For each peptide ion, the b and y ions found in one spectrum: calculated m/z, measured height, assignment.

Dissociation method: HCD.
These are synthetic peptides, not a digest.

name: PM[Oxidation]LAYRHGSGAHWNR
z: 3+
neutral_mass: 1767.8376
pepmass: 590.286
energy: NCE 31
m_z: [175.119, 245.095, 289.162, 306.654, 358.180, 374.694, 429.217, 442.710, 443.224, 475.241, 511.239, 515.250, 579.280, 589.290, 612.300, 647.809, 670.821, 683.337, 706.340, 740.359, 740.849, 762.882, 797.870, 827.391, 836.400, 884.412, 885.440, 1021.471]
height: [85, 269, 23, 48, 65, 17, 36, 35, 45, 49, 44, 31, 44, 60, 42, 22, 198, 17, 454, 25, 14, 1000, 25, 58, 350, 60, 25, 43]
assignment: ["y1", "b2", "y2", "y4^2+", "b3", "b6^2+", "b4", "y8^2+", "b7^2+", "y3", "y9^2+", "b9^2+", "b11^2+", "y10^2+", "y4", "b12^2+", "y11^2+", "y5", "y12^2+", "y6", "b13^2+", "y13^2+", "b14^2+", "y7", "y14^2+", "y8", "b7", "y9"]

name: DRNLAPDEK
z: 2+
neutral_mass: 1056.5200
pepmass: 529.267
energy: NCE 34
m_z: [147.113, 272.135, 276.155, 386.178, 391.182, 471.754, 488.235, 499.262, 559.272, 570.299, 667.352, 782.379, 911.422]
height: [387, 37, 476, 28, 33, 215, 230, 114, 32, 511, 152, 1000, 232]
assignment: ["y1", "b2", "y2", "b3", "y3", "y8^2+", "y4", "b4", "y5", "b5", "b6", "b7", "b8"]

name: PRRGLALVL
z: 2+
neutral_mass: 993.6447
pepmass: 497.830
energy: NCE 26
m_z: [132.102, 231.170, 254.161, 326.206, 382.748, 410.262, 432.282, 449.303, 467.284, 741.498, 764.489]
height: [235, 146, 77, 57, 296, 112, 1000, 29, 33, 63, 40]
assignment: ["y1", "y2", "b2", "b6^2+", "b7^2+", "b3", "b8^2+", "y8^2+", "b4", "y7", "b7"]

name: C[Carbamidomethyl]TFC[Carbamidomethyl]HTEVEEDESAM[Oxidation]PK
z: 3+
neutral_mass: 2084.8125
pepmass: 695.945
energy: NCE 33
m_z: [147.113, 244.166, 262.086, 353.625, 391.201, 404.149, 409.154, 462.238, 468.671, 518.205, 549.270, 582.726, 647.247, 678.313, 704.761, 706.244, 759.325, 769.282, 793.340, 807.291, 839.340, 912.874, 922.382, 936.334, 963.398, 1035.402, 1051.425, 1150.493, 1164.445, 1279.536, 1380.583]
height: [146, 1000, 409, 44, 282, 113, 81, 233, 604, 181, 711, 128, 68, 578, 38, 128, 81, 47, 617, 121, 73, 123, 501, 602, 89, 385, 358, 146, 175, 37, 56]
assignment: ["y1", "y2", "b2", "b5^2+", "y3", "b6^2+", "b3", "y4", "b7^2+", "b8^2+", "y5", "b9^2+", "b10^2+", "y6", "b11^2+", "b5", "y13^2+", "b12^2+", "y7", "b6", "y14^2+", "y15^2+", "y8", "b7", "y16^2+", "b8", "y9", "y10", "b9", "y11", "y12"]